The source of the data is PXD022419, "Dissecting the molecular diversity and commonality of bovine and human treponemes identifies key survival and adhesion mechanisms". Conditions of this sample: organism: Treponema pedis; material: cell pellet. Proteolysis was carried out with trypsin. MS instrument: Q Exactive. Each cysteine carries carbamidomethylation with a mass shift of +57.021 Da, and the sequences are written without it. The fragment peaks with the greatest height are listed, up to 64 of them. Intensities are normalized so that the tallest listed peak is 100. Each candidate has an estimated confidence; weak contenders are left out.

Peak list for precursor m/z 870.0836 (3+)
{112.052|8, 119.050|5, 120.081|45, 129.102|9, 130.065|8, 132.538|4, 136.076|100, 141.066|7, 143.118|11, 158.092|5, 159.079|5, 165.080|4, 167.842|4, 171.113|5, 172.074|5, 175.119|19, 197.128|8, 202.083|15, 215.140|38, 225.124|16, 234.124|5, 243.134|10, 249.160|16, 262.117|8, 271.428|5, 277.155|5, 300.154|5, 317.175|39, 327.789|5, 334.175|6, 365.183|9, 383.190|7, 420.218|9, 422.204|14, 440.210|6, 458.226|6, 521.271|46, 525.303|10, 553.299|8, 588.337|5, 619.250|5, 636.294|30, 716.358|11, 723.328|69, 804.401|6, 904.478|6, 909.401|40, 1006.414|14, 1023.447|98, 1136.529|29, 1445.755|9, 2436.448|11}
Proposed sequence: ELGTGIYISNFNYLNWSDTSSAR
Est. probability: 0.99
Elemental formula: C116H170N30O39; Calculated monoisotopic mass: 2607.2241 Da; Error: +1.8 ppm; Intensity explained: 78%; Bond coverage: 11 of 22; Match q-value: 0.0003; Residues the ladder does not order: E1-L2, T4-G5, I6-Y13, S20-A22
Ions assigned: y1 at 175.119 | y4 at 420.218 | y5 at 521.271 | y6 at 636.294 | y7 at 723.328 | y8 at 909.401 | y9 at 1023.447 | y10 at 1136.529 | b2 at 243.134 | b3 at 300.154 | b5 at 458.226 | y1-NH3 at 158.092 | y9-NH3 at 1006.414 | b2-H2O at 225.124 | b4-H2O at 383.190 | b5-H2O at 440.210 | b6-H2O at 553.299 | b7-H2O at 716.358 | a2 at 215.140 | internal LG-CO at 143.118 | internal LG at 171.113 | internal SN at 202.083 | internal NF-CO at 234.124 | internal IY-CO at 249.160 | internal NF at 262.117 | internal IY at 277.155 | internal GIY at 334.175 | immonium F at 120.081 | immonium Y at 136.076